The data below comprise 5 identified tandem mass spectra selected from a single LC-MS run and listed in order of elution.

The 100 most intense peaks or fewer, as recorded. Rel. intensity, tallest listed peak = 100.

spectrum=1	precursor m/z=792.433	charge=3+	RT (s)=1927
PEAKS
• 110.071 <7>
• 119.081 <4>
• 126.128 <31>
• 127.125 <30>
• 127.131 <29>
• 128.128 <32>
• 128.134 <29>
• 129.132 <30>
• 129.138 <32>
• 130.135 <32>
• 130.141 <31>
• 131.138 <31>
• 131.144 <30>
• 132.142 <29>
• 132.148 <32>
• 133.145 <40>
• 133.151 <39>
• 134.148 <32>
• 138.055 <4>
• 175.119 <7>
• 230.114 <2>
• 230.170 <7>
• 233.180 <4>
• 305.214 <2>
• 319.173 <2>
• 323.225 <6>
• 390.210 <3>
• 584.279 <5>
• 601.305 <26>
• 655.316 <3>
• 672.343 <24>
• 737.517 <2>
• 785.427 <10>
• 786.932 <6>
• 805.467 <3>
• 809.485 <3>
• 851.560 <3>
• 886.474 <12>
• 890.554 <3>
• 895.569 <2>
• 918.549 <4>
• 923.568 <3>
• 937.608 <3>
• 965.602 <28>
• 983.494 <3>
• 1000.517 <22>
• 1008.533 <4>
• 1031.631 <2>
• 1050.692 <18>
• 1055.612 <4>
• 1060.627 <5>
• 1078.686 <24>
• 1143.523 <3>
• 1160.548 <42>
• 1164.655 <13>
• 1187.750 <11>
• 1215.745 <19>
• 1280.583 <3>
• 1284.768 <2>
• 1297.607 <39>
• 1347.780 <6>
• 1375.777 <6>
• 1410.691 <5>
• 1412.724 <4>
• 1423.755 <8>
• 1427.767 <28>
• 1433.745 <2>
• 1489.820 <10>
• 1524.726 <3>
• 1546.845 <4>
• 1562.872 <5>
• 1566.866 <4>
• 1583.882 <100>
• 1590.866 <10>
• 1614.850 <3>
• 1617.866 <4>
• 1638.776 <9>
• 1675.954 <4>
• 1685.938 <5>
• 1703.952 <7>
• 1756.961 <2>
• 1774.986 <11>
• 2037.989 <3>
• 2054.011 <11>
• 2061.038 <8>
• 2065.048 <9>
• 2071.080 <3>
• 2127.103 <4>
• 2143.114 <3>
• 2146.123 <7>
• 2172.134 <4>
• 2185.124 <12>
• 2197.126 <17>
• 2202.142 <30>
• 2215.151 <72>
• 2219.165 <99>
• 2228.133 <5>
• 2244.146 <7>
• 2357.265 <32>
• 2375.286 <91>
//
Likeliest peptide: [TMTpro]-K[TMTpro]NNIHC[Carbamidomethyl]NTIAPNAGSR
Chance of being right: 99%
PTMs: a TMTpro tag on the N-terminus, a TMTpro tag on K1 and carbamidomethylation on C6
Formula: C87[13C]14H169N29[15N]4O30S
Calculated mass: 2374.2785 Da
Cleavages seen: 13 of 15
From protein: Peroxisomal multifunctional enzyme type 2 (Hsd17b4, P97852)
Order taken from the database: P11-N12, G14-S15
Peak labels: {"2375.286": "p", "1160.548": "y11", "133.145": "reporter", "133.151": "reporter", "1297.607": "y12", "130.135": "reporter", "132.148": "reporter", "134.148": "reporter", "128.128": "reporter", "129.138": "reporter", "131.138": "reporter", "130.141": "reporter", "126.128": "reporter", "127.125": "reporter", "131.144": "reporter", "129.132": "reporter", "128.134": "reporter", "132.142": "reporter", "127.131": "reporter", "965.602": "b3", "601.305": "y6", "672.343": "y7", "1078.686": "b4", "1000.517": "y10", "1215.745": "b5", "1050.692": "a4", "886.474": "y9", "1774.986": "b10", "1187.750": "a5", "1590.866": "b8", "1489.820": "b7", "785.427": "y8", "1638.776": "y15", "110.071": "imm. H", "175.119": "y1", "1703.952": "b9", "1347.780": "a6", "1375.777": "b6", "786.932": "b8-H2O^2", "584.279": "y6-NH3", "1410.691": "y13", "1685.938": "b9-H2O", "1562.872": "a8", "1675.954": "a9", "1280.583": "y12-NH3", "937.608": "a3", "983.494": "y10-NH3", "1524.726": "y14", "655.316": "y7-NH3", "1143.523": "y11-NH3", "851.560": "b2", "390.210": "y4", "319.173": "y3", "305.214": "tag ion", "737.517": "b1"}

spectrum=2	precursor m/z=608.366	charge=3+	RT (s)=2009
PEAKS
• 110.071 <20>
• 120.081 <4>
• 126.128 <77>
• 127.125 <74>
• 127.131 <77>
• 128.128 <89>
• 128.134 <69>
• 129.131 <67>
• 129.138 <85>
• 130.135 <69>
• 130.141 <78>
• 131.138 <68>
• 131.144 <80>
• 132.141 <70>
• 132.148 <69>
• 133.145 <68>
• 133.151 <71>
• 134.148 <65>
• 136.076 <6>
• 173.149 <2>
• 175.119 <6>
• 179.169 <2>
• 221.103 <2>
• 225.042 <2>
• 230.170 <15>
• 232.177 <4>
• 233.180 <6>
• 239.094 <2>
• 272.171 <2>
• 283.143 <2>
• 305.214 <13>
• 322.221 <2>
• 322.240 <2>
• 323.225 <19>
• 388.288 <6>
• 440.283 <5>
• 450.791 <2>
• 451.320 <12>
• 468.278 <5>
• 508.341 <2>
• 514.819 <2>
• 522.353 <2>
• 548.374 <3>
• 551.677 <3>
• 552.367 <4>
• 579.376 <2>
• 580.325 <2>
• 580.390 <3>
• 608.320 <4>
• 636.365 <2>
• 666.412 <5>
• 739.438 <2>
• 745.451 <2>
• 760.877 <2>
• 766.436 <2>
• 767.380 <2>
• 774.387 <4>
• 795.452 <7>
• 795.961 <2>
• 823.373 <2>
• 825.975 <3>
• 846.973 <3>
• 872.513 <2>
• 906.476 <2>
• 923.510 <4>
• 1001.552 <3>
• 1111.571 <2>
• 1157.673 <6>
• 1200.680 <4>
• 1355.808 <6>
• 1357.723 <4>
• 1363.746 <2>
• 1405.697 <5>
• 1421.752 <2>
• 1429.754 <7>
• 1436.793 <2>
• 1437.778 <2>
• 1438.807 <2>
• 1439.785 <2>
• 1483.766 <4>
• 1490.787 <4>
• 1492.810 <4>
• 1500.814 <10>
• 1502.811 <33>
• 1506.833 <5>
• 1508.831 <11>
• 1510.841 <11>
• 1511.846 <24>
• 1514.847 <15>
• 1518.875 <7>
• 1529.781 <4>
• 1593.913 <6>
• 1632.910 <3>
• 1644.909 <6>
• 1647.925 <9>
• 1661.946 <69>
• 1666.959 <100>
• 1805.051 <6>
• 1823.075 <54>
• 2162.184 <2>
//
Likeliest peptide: [TMTpro]-YK[TMTpro]QENTK[TMTpro]
Chance of being right: 90%
PTMs: a TMTpro tag on the N-terminus, a TMTpro tag on K2 and a TMTpro tag on K7
Formula: C63[13C]21H138N14[15N]6O23
Calculated mass: 1822.0770 Da
Cleavages seen: 6 of 6
Order taken from the database: none
Peak labels: {"128.128": "reporter", "129.138": "reporter", "131.144": "reporter", "130.141": "reporter", "126.128": "reporter", "127.131": "reporter", "127.125": "reporter", "133.151": "reporter", "132.141": "reporter", "132.148": "reporter", "130.135": "reporter", "128.134": "reporter", "131.138": "reporter", "133.145": "reporter", "129.131": "reporter", "134.148": "reporter", "1823.075": "p", "305.214": "tag ion", "451.320": "y1", "795.452": "y4", "136.076": "imm. Y", "1157.673": "b4", "1355.808": "y6", "440.283": "a1", "468.278": "b1", "666.412": "y3", "923.510": "y5", "552.367": "y2", "636.365": "b5^2", "906.476": "y5-NH3", "450.791": "b2^2", "514.819": "b3^2"}

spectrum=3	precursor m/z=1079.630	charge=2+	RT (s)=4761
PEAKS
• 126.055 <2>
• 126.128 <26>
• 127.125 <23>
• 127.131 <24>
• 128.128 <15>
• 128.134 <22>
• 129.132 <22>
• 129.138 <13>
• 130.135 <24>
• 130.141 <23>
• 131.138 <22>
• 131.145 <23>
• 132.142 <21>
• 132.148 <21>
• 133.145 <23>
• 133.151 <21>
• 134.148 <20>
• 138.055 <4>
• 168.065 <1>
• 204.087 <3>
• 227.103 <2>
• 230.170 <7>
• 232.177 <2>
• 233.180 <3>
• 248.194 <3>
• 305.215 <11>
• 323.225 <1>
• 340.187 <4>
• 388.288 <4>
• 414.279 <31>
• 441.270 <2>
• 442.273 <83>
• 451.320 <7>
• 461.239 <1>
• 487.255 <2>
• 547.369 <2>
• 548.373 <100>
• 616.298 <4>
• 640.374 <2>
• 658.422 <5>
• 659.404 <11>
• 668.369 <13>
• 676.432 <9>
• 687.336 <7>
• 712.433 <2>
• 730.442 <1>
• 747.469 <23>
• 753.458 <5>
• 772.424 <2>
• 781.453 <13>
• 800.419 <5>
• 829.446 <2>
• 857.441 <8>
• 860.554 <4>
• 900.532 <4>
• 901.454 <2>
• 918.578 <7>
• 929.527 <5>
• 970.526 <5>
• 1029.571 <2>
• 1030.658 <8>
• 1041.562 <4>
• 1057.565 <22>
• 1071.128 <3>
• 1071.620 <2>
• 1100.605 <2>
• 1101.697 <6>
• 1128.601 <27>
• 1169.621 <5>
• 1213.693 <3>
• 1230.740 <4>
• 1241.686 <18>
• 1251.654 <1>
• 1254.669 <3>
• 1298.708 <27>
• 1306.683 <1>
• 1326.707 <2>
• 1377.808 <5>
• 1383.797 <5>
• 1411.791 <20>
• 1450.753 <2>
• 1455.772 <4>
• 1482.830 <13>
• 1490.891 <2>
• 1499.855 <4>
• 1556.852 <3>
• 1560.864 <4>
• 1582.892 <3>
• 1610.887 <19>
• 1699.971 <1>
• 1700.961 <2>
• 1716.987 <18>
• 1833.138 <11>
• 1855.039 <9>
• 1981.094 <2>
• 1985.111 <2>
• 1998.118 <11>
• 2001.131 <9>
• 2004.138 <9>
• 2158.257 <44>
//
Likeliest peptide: [TMTpro]-HPELFEALGIAQPK[TMTpro]
Chance of being right: 99%
PTMs: a TMTpro tag on the N-terminus and a TMTpro tag on K14
Formula: C88[13C]14H162N20[15N]4O26
Calculated mass: 2157.2443 Da
Cleavages seen: 12 of 13
From protein: 26S proteasome regulatory subunit 8 (Psmc5, P62198)
Order taken from the database: P2-E3
Peak labels: {"548.373": "y2", "442.273": "b1", "2158.257": "p", "414.279": "a1", "1298.708": "b9", "1128.601": "b7", "126.128": "reporter", "127.131": "reporter", "130.135": "reporter", "127.125": "reporter", "747.469": "y4", "133.145": "reporter", "130.141": "reporter", "131.145": "reporter", "129.132": "reporter", "131.138": "reporter", "128.134": "reporter", "1057.565": "b6", "132.148": "reporter", "132.142": "reporter", "133.151": "reporter", "134.148": "reporter", "1411.791": "b10", "1610.887": "b12", "1716.987": "y13", "1241.686": "b8", "128.128": "reporter", "1482.830": "b11", "129.138": "reporter", "668.369": "b3", "781.453": "b4", "305.215": "tag ion", "659.404": "y3-NH3", "676.432": "y3", "1030.658": "y7", "451.320": "y1", "687.336": "int PELFEA", "1101.697": "y8", "658.422": "y3-H2O", "753.458": "a4", "1383.797": "a10", "1377.808": "y10", "340.187": "int PEL", "860.554": "y5", "1230.740": "y9", "616.298": "int PELFE", "1213.693": "a8", "1582.892": "a12", "1100.605": "a7", "227.103": "int PE", "487.255": "int PELF", "1490.891": "y11", "640.374": "a3", "1029.571": "a6", "1700.961": "y13-NH3 M+1", "1699.971": "y13-NH3", "461.239": "int LFEA", "730.442": "y4-NH3"}

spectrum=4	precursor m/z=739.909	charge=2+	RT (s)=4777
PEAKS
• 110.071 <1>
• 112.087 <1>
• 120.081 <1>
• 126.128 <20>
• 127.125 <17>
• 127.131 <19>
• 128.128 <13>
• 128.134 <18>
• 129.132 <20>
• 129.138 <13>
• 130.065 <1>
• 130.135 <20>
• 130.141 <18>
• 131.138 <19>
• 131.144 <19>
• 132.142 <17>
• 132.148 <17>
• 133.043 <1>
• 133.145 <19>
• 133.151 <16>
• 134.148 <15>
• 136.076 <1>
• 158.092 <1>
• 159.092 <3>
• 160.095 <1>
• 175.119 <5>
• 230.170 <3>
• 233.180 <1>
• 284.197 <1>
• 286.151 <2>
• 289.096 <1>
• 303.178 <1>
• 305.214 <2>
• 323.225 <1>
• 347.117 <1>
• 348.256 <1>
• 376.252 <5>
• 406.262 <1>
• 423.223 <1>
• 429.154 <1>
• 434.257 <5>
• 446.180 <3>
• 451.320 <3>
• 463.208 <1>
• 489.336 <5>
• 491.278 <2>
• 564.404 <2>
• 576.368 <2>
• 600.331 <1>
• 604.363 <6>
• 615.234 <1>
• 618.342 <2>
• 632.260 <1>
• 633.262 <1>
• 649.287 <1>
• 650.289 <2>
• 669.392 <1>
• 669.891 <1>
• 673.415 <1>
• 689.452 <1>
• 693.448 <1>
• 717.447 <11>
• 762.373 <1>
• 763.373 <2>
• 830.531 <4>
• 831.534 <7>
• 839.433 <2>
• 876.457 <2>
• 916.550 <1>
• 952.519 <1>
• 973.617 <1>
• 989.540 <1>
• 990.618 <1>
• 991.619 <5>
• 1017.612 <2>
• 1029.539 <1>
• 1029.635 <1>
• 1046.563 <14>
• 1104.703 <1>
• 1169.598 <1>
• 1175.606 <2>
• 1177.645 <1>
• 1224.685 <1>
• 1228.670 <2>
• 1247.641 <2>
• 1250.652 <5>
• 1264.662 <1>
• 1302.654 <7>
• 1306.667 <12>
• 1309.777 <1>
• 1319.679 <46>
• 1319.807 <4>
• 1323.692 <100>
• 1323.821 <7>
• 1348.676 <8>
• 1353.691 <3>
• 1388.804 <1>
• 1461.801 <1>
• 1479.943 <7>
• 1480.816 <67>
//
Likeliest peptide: [TMTpro]-EGLLLWC[Carbamidomethyl]QR
Chance of being right: 90%
PTMs: a TMTpro tag on the N-terminus and carbamidomethylation on C7
Formula: C60[13C]7H108N16[15N]2O17S
Calculated mass: 1477.8036 Da
Cleavages seen: 8 of 8
Order taken from the database: none
Peak labels: {"130.135": "reporter", "126.128": "reporter", "129.132": "reporter", "127.131": "reporter", "131.138": "reporter", "133.145": "reporter", "131.144": "reporter", "128.134": "reporter", "130.141": "reporter", "132.142": "reporter", "132.148": "reporter", "127.125": "reporter", "133.151": "reporter", "134.148": "reporter", "129.138": "reporter", "128.128": "reporter", "717.447": "b4", "604.363": "b3", "175.119": "y1", "434.257": "b1", "830.531": "b5", "159.092": "imm. W", "446.180": "y3-NH3", "305.214": "tag ion", "491.278": "b2", "576.368": "a3", "286.151": "y2-NH3", "303.178": "y2", "463.208": "y3", "406.262": "a1", "689.452": "a4", "649.287": "y4", "160.095": "imm. W M+1", "133.043": "imm. C(cam)", "158.092": "y1-NH3", "762.373": "y5", "632.260": "y4-NH3", "112.087": "imm. R-NH3"}

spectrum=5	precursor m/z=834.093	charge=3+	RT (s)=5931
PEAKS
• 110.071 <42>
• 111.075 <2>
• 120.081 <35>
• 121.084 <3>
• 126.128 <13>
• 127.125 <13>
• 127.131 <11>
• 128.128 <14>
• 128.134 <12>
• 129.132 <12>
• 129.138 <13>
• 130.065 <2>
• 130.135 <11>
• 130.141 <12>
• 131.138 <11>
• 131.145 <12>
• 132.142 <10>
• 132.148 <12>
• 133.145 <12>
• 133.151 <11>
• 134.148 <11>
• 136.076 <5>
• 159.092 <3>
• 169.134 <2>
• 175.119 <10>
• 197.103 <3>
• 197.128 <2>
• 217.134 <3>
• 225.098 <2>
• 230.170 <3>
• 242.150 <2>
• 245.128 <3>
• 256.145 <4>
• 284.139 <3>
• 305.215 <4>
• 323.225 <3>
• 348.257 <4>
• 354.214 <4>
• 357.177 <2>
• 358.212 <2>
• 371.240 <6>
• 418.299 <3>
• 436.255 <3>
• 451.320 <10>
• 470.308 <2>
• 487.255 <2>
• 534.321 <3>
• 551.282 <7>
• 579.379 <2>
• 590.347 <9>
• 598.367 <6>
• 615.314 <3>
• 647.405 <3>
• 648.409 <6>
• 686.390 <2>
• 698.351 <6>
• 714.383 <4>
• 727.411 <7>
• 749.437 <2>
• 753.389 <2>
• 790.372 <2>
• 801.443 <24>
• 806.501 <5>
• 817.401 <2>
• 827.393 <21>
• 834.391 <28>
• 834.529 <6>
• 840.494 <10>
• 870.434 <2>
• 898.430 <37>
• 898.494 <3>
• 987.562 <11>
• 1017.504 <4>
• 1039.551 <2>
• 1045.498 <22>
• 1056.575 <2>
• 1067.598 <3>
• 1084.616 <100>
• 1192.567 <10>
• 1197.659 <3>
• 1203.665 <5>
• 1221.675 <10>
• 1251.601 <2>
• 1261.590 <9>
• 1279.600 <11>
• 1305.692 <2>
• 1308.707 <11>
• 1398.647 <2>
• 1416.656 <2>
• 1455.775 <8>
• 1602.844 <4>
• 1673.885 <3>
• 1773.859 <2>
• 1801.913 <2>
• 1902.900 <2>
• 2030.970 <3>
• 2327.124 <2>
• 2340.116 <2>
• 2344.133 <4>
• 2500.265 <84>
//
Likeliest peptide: [TMTpro]-MDFEAFFSHPFLEQVPVR
Chance of being right: 99%
PTMs: a TMTpro tag on the N-terminus
Formula: C112[13C]7H171N25[15N]2O30S
Calculated mass: 2499.2581 Da
Cleavages seen: 16 of 17
From protein: non-specific serine/threonine protein kinase (Ulk2, A0A8I6ALB0)
Order taken from the database: P16-V17
Peak labels: {"1084.616": "y9", "2500.265": "p", "110.071": "imm. H", "898.430": "b5", "120.081": "imm. F", "1045.498": "b6", "827.393": "b4", "128.128": "reporter", "129.138": "reporter", "126.128": "reporter", "127.125": "reporter", "129.132": "reporter", "130.141": "reporter", "128.134": "reporter", "133.145": "reporter", "131.145": "reporter", "132.148": "reporter", "131.138": "reporter", "987.562": "y8", "130.135": "reporter", "133.151": "reporter", "1279.600": "b8", "127.131": "reporter", "1308.707": "y11", "134.148": "reporter", "132.142": "reporter", "1221.675": "y10", "840.494": "y7", "1192.567": "b7", "175.119": "y1", "1261.590": "b8-H2O", "1455.775": "y12", "551.282": "b2", "727.411": "y6", "698.351": "b3", "371.240": "y3", "598.367": "y5", "1203.665": "y10-H2O", "714.383": "int PFLEQV", "1017.504": "a6", "305.215": "tag ion", "354.214": "y3-NH3", "1602.844": "y13", "615.314": "int PFLEQ", "2030.970": "b14", "197.103": "int SH-CO", "245.128": "int PF", "217.134": "int PF-CO", "1067.598": "y9-NH3", "1673.885": "y14", "121.084": "imm. F M+1", "436.255": "b1", "1416.656": "b9", "1398.647": "b9-H2O", "225.098": "int SH", "197.128": "int VP", "470.308": "y4", "1251.601": "a8", "357.177": "int EQV", "169.134": "int VP-CO", "111.075": "imm. H M+1", "1902.900": "b13", "358.212": "int PFL", "870.434": "a5", "1773.859": "b12", "487.255": "int PFLE"}

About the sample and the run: The sample comes from Rattus norvegicus. Experimental condition: material: hippocampus; time: young adult (8 weeks old at start); tmt mix: ethanol gavage and water gavage rats; fraction: 12. The proteins had been digested by trypsin. Mass spectrometer: Q Exactive HF.